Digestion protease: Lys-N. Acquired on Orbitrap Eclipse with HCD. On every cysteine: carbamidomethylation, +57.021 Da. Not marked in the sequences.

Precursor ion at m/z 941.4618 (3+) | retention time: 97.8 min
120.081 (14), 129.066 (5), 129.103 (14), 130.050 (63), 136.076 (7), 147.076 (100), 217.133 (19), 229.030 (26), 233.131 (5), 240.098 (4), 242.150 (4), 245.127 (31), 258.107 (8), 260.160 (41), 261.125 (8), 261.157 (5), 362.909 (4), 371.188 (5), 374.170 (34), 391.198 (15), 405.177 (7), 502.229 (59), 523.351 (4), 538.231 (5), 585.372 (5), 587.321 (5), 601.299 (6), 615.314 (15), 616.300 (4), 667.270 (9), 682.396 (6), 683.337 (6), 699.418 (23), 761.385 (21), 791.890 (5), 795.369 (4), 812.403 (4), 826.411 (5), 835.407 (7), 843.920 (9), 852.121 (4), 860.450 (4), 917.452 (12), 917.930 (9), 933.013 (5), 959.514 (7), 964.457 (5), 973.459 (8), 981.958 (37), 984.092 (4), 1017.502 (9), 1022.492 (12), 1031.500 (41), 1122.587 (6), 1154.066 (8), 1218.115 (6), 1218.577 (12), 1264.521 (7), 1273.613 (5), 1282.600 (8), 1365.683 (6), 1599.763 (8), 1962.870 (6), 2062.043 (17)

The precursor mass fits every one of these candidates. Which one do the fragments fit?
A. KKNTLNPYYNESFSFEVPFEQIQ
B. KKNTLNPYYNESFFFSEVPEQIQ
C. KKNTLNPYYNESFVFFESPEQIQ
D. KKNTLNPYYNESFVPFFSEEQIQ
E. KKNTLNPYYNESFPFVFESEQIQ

Option A: KKNTLNPYYNESFSFEVPFEQIQ.

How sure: 0.99
Fragment ions: 120.081 = Imm-F | 129.066 = y1-18 | 129.103 = b2^2 | 130.050 = y1-17 | 136.076 = Imm-Y | 147.076 = y1 | 217.133 = internal PF-28 | 233.131 = internal PY-28 | 240.098 = internal EQ-18 | 242.150 = y2-18 | 245.127 = internal PF | 258.107 = internal EQ | 260.160 = y2 | 261.125 = internal PY | 371.188 = y3-17 | 374.170 = internal PFE | 405.177 = internal FEQ | 502.229 = internal PFEQ | 538.231 = internal NPYY | 585.372 = b5 | 615.314 = internal PFEQI | 667.270 = internal PYYNE | 682.396 = b6-17 | 683.337 = b11^2 | 699.418 = b6 | 761.385 = y6 | 791.890 = b13-17^2 | 835.407 = b14-17^2 | 843.920 = b14^2 | 860.450 = y7 | 917.452 = b15^2 | 959.514 = b8 | 973.459 = b16-17^2 | 981.958 = b16^2 | 1022.492 = b17-18^2 | 1031.500 = b17^2 | 1122.587 = b9 | 1273.613 = b21-17^2 | 1365.683 = b11 | 1599.763 = b13